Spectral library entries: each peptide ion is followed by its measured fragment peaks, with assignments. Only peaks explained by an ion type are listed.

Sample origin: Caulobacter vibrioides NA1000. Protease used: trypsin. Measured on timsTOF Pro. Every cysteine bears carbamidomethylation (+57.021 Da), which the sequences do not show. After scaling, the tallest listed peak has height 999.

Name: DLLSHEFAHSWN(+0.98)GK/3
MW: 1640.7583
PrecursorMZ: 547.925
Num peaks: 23
229.115 236 b2
319.158 328 y3
411.227 86 b4-H2O
467.225 81 LSHE internal
509.581 80 y13^3
525.756 131 b9^2
529.739 79 y9-H2O^2
530.238 115 y9-NH3^2
569.266 104 b10^2
592.269 504 y5
698.323 99 y12-H2O^2
729.328 122 y6
800.370 202 y7
814.407 87 a7
842.395 110 b7
913.436 291 b8
947.435 262 y8
1076.474 110 y9
1213.539 452 y10
1300.570 999 y11
1413.657 693 y12
1420.633 231 b12-H2O
1438.644 217 b12
Probability correct: 0.95

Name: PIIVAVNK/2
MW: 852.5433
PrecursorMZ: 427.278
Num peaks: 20
211.140 49 b2
213.161 76 IV internal
227.175 50 II internal
244.129 85 y2-NH3
261.154 480 y2
284.198 354 IVA internal
324.227 211 b3
360.224 182 y3
370.243 47 y7-NH3^2
395.298 91 a4
397.277 188 IIVA internal
414.237 77 y4-NH3
423.292 233 b4
431.263 270 y4
466.338 75 a5
494.330 119 b5
530.330 515 y5
626.387 104 y6-NH3
643.411 999 y6
756.498 231 y7
Probability correct: 0.99

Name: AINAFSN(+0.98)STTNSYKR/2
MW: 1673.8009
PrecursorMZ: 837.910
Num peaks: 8
299.170 909 b3
303.211 541 y2
517.273 604 b5
745.841 867 y13^2
802.383 472 y14^2
956.461 527 y8
1071.504 999 y9
1158.537 749 y10
Probability correct: 0.98

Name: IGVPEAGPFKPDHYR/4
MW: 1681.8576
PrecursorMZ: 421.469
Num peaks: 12
321.154 356 y2-NH3
344.163 151 y5^2
355.160 282 PEAG internal
475.238 999 y3
481.742 284 y7^2
558.778 503 y9^2
590.266 271 y4
658.824 253 y11^2
670.302 327 y5-NH3
687.323 966 y5
815.421 207 y6
962.491 429 y7
Probability correct: 0.99